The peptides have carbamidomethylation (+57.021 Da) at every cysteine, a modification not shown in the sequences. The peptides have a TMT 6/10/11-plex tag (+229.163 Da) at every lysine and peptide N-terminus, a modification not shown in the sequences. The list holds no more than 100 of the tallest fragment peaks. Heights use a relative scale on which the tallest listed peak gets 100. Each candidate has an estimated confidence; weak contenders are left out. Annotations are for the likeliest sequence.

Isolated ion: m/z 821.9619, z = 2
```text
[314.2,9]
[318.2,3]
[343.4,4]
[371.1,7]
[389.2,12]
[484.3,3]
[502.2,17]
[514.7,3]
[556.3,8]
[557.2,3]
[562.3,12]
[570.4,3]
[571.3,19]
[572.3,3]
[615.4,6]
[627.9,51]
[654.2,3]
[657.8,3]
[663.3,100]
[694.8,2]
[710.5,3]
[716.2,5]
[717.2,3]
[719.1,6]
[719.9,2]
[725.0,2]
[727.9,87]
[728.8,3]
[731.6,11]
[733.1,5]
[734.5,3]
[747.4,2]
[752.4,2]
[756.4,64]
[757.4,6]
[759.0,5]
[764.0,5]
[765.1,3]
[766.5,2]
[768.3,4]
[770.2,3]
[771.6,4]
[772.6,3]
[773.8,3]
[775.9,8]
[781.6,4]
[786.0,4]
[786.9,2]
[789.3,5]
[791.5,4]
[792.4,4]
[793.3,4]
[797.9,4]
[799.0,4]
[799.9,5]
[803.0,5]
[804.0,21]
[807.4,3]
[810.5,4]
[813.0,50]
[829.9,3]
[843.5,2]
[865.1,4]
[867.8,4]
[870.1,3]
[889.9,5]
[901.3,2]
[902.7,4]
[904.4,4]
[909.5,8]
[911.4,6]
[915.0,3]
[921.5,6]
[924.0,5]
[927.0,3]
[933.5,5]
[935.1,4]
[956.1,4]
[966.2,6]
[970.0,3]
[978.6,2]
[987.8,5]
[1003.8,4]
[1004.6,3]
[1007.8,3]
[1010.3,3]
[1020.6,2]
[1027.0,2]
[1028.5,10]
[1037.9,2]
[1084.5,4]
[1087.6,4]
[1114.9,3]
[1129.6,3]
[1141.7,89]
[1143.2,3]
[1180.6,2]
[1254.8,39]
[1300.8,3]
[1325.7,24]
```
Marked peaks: 318.2 [y3+] | 389.2 [y4+] | 502.2 [y5+] | 615.4 [y6+] | 1087.6 [y10+] | 1300.8 [y13+] | 343.4 [b1+] | 556.3 [b4+] | 1028.5 [b8+] | 1141.7 [b9+] | 1254.8 [b10+] | 1325.7 [b11+] | 371.1 [y4-H2O+] | 909.5 [b7-H2O+] | 813.0 [prec-H2O++] | 557.2 [b4+ 13C]
Sequences that fit:
#1 IGGVQQDTILAEGL | very high, 99%
PTMs: only the fixed ones
Elemental formula: C69[13C]4H124N17[15N]O24
Monoisotopic mass: 1641.9140 Da
Intensity explained: 31%
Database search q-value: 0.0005
Protein: Prohibitin-2 (Phb2, Q5XIH7)
Residues: 55-68
Protein's organism: Rattus norvegicus
Observed mass: 1641.909 Da
Stretches of unproven order: G2-V4, Q5-T8, E12-L14

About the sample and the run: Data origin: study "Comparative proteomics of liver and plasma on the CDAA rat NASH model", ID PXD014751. The sample was taken from Rattus norvegicus. The sample: strain: Han Wistar (RjHan:WI); time: 12 weeks on diet; diet: CDAA and CSAA animals mixed in one TMT plex. Proteolysis: trypsin. Measured on Orbitrap Fusion Lumos (CID). The fragment scans are low resolution (about ±0.5 m/z).